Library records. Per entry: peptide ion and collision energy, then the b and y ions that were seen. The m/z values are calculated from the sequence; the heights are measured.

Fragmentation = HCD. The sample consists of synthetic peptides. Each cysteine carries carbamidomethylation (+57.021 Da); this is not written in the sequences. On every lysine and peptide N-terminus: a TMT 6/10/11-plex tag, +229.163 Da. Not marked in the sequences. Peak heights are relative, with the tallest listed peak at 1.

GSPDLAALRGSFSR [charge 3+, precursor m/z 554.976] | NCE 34
175.119 / 0.140 (y1)
262.151 / 0.010 (y2)
287.192 / 0.020 (b1)
374.224 / 0.060 (b2)
409.219 / 0.020 (y3)
411.733 / 0.020 (y7++)
447.251 / 0.010 (y8++)
482.770 / 0.010 (y9++)
496.251 / 0.010 (y4)
539.312 / 1.000 (y10++)
553.273 / 0.150 (y5)
555.827 / 0.060 (b9++)
584.338 / 0.010 (b10++)
586.303 / 0.620 (b4)
627.854 / 0.040 (b11++)
645.352 / 0.050 (y12++)
688.868 / 0.020 (y13++)
699.387 / 0.100 (b5)
701.388 / 0.050 (b12++)
744.904 / 0.140 (b13++)
770.425 / 0.060 (b6)
841.462 / 0.050 (b7)
954.546 / 0.010 (b8)

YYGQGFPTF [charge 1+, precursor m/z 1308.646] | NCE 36
267.134 / 0.080 (y2)
364.187 / 0.150 (y3)
393.234 / 0.830 (b1)
556.297 / 0.460 (b2)
613.318 / 0.440 (b3)
741.377 / 0.810 (b4)
798.398 / 1.000 (b5)
945.467 / 0.240 (b6)

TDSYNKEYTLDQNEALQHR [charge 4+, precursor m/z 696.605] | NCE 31
175.119 / 0.290 (y1)
277.164 / 0.040 (y4++)
312.178 / 0.180 (y2)
312.682 / 0.100 (y5++)
377.204 / 0.050 (y6++)
434.225 / 0.080 (y7++)
440.236 / 0.310 (y3)
446.245 / 0.110 (b2)
498.254 / 0.090 (y8++)
533.277 / 0.150 (b3)
553.320 / 0.440 (y4)
555.768 / 0.090 (y9++)
584.324 / 0.460 (b6++)
612.310 / 0.030 (y10++)
624.358 / 0.670 (y5)
648.845 / 0.830 (b7++)
730.377 / 0.750 (b8++)
753.400 / 0.400 (y6)
780.901 / 0.880 (b9++)
837.443 / 0.550 (b10++)
867.443 / 0.450 (y7)
870.434 / 0.070 (b18+++)
894.956 / 1.000 (b11++)
958.986 / 0.330 (b12++)
995.502 / 0.150 (y8)
1016.007 / 0.130 (b13++)
1080.528 / 0.140 (b14++)
1110.529 / 0.210 (y9)
1116.047 / 0.080 (b15++)
1172.589 / 0.040 (b16++)
1223.613 / 0.060 (y10)

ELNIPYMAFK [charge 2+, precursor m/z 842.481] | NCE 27
359.213 / 0.240 (b1)
376.276 / 0.210 (y1)
472.297 / 0.180 (b2)
493.273 / 0.030 (y6++)
523.344 / 0.140 (y2)
586.340 / 0.410 (b3)
594.381 / 0.130 (y3)
699.424 / 1.000 (b4)
725.422 / 0.070 (y4)
796.477 / 0.020 (b5)
888.485 / 0.040 (y5)
959.540 / 0.050 (b6)
985.538 / 0.990 (y6)
1090.580 / 0.050 (b7)
1098.622 / 0.070 (y7)
1161.618 / 0.040 (b8)
1212.665 / 0.080 (y8)
1325.749 / 0.060 (y9)

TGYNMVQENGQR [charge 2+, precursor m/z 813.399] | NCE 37
175.119 / 1.000 (y1)
303.178 / 0.060 (y2)
331.218 / 0.400 (b1)
360.199 / 0.200 (y3)
388.239 / 0.300 (b2)
474.242 / 0.740 (y4)
551.303 / 0.310 (b3)
603.284 / 0.090 (y5)
665.346 / 0.920 (b4)
731.343 / 0.230 (y6)
796.386 / 0.920 (b5)
830.411 / 0.290 (y7)
895.455 / 0.660 (b6)
961.452 / 0.310 (y8)
1023.513 / 0.340 (b7)
1075.495 / 0.330 (y9)
1152.556 / 0.240 (b8)
1238.558 / 0.140 (y10)
1266.599 / 0.110 (b9)
1295.580 / 0.480 (y11)
1323.620 / 0.070 (b10)